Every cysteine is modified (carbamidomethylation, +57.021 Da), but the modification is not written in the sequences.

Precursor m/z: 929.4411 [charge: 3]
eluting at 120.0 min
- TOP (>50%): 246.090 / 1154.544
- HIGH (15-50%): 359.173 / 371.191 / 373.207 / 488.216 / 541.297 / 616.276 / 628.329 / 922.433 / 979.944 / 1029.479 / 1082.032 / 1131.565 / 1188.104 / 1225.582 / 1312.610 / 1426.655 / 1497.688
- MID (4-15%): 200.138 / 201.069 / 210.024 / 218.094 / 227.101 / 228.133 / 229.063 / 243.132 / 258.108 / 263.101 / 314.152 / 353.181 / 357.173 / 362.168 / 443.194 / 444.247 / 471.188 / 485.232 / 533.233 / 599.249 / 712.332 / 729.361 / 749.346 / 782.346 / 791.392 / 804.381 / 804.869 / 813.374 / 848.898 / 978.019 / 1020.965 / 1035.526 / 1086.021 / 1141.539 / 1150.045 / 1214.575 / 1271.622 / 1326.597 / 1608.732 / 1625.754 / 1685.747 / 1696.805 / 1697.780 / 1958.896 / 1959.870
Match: MNIEQIVDFAQANSAPEHYSPAPEK
Chance of being right: 99%
PTMs: none
Calculated monoisotopic mass: 2785.3017 Da
Bonds covered: 19 of 24
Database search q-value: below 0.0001
From protein: (S)-ureidoglycine aminohydrolase cupin domain-containing protein (PA5314, Q9HTP0)
Neutral mass: 2785.301 Da
Fragment ions: 373.207 y3; 444.247 y4; 541.297 y5; 628.329 y6; 791.392 y7; 1154.544 y10; 1225.582 y11; 1312.610 y12; 1426.655 y13; 1497.688 y14; 749.346 y14 2+; 1625.754 y15; 813.374 y15 2+; 848.898 y16 2+; 922.433 y17 2+; 1958.896 y18; 979.944 y18 2+; 1029.479 y19 2+; 1086.021 y20 2+; 1150.045 y21 2+; 1214.575 y22 2+; 246.090 b2; 359.173 b3; 488.216 b4; 616.276 b5; 729.361 b6; 1608.732 y15-NH3; 804.381 y15-H2O 2+; 804.869 y15-NH3 2+; 1020.965 y19-NH3 2+; 1141.539 y21-NH3 2+; 229.063 b2-NH3; 471.188 b4-NH3; 599.249 b5-NH3; 712.332 b6-NH3; 218.094 a2; 200.138 internal-NI-CO; 227.101 internal-PE; 228.133 internal-NI; 243.132 internal-IE; 258.108 internal-EQ; 263.101 internal-DF; 353.181 internal-SPAP; 357.173 internal-NIE; 362.168 internal-VDF; 371.191 internal-IEQ; 485.232 internal-NIEQ

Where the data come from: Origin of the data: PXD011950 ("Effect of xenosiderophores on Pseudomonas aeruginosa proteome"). Sample: Pseudomonas aeruginosa PAO1. Experimental condition: strain: PAO1; material: cell lysate; medium: iron-starvation medium. The peptides result from digestion with trypsin. Instrument used: Q Exactive.